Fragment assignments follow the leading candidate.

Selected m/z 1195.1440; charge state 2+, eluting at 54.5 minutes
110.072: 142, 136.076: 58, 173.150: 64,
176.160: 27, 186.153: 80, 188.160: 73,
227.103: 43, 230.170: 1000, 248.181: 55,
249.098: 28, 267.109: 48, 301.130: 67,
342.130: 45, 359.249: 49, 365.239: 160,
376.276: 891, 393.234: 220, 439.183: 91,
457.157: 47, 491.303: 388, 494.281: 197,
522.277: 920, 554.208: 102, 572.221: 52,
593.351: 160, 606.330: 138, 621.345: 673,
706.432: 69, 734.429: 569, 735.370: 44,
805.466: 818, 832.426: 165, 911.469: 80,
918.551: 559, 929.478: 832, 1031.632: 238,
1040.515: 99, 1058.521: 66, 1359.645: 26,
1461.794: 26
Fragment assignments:
376.276 y1 +K(+229.16)
491.303 y2 +D
606.330 y3 +D
735.370 y4 +E
832.426 y5 +P
929.478 y6 +P
1058.521 y7 +E
393.234 b1 +(+229.16)-Y
522.277 b2 +E
621.345 b3 +V
734.429 b4 +L
805.466 b5 +A
918.551 b6 +L
1031.632 b7 +L
359.249 y1-NH3
911.469 y6-H2O
1040.515 y7-H2O
365.239 a1
494.281 a2
593.351 a3
706.432 a4
227.103 int. EP
249.098 int. HE-H2O
267.109 int. HE
301.130 int. YH
342.130 int. PED
439.183 int. PPED
457.157 int. PEDD
554.208 int. PPEDD
110.072 immonium H
136.076 immonium Y
230.170 whole tag
Candidate: (+229.16)-YEVLALLYHEPPEDDK(+229.16) (near certain, 99%)
Modified residues: a TMT 6/10/11-plex tag on the N-terminus and a TMT 6/10/11-plex tag on K16 | Chemical formula: C105[13C]8H171N21[15N]2O33 | Calculated monoisotopic mass: 2388.2619 Da | Order taken from the database: Y8-H9

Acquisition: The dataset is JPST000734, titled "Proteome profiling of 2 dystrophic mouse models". This sample is of Mus musculus origin. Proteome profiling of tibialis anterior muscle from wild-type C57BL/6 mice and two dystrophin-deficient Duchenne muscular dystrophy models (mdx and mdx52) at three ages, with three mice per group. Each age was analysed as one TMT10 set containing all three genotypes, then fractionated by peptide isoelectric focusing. Recorded for this sample: strain: C57BL/6 background; material: tibialis anterior muscle; health: mixed: healthy and Duchenne muscular dystrophy models; time: 80 weeks of age; multiplexed genotypes: wild type, mdx, mdx52 (3 mice each); fraction: IEF fraction 33. Digest: trypsin. The instrument in this experiment was Q Exactive; ions were fragmented by HCD.